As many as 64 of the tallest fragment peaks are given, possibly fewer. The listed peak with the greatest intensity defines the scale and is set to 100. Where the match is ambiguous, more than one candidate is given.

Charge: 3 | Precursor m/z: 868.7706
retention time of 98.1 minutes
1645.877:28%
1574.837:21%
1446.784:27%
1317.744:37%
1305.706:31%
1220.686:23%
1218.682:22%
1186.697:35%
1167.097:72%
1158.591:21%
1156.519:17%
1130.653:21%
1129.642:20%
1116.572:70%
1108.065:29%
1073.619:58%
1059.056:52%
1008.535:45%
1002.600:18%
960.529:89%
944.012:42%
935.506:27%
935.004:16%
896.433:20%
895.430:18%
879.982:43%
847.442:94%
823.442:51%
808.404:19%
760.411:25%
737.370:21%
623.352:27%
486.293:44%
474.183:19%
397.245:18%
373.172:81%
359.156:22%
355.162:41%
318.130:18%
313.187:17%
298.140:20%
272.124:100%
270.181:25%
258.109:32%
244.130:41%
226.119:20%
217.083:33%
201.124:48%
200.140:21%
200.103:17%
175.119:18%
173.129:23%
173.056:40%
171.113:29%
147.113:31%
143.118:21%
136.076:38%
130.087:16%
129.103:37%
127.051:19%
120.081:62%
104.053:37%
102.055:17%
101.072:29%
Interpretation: GDVTDTEQLAQEMLIISHHPSLVA
Confidence in the match: very strong, 99%
Mods: none | Theoretical neutral mass: 2603.2901 Da | Explained intensity: 74% | Bonds covered: 18 of 23 | Protein match: Stalled ribosome sensor GCN1 (GCN1, Q92616) | Residues: 658-681 | Organism: Homo sapiens | Order not shown by the fragments: G1-D2, P20-A24
Interpreted peaks:
| m/z | ion |
|---|---|
| 486.293 | y5 |
| 623.352 | y6 |
| 760.411 | y7 |
| 847.442 | y8 |
| 960.529 | y9 |
| 1073.619 | y10 |
| 1186.697 | y11 |
| 1317.744 | y12 |
| 1446.784 | y13 |
| 1574.837 | y14 |
| 1645.877 | y15 |
| 823.442 | y15(2+) |
| 879.982 | y16(2+) |
| 944.012 | y17(2+) |
| 1008.535 | y18(2+) |
| 1059.056 | y19(2+) |
| 1116.572 | y20(2+) |
| 1167.097 | y21(2+) |
| 173.056 | b2 |
| 272.124 | b3 |
| 373.172 | b4 |
| 171.113 | y2-H2O |
| 935.004 | y17-H2O(2+) |
| 935.506 | y17-NH3(2+) |
| 1108.065 | y20-NH3(2+) |
| 1158.591 | y21-NH3(2+) |
| 355.162 | b4-H2O |
| 244.130 | a3 |
| 173.129 | int VT-CO |
| 200.103 | int AQ |
| 201.124 | int VT |
| 217.083 | int TD |
| 258.109 | int EQ |
| 313.187 | int QLA |
| 318.130 | int TDT |
| 359.156 | int TEQ |
| 397.245 | int PSLV |
| 474.183 | int DTEQ |
| 101.072 | Imm-Q |
| 102.055 | Imm-E |
| 104.053 | Imm-M |

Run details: Sample source (organism): Homo sapiens. MS2 fragmentation method: HCD.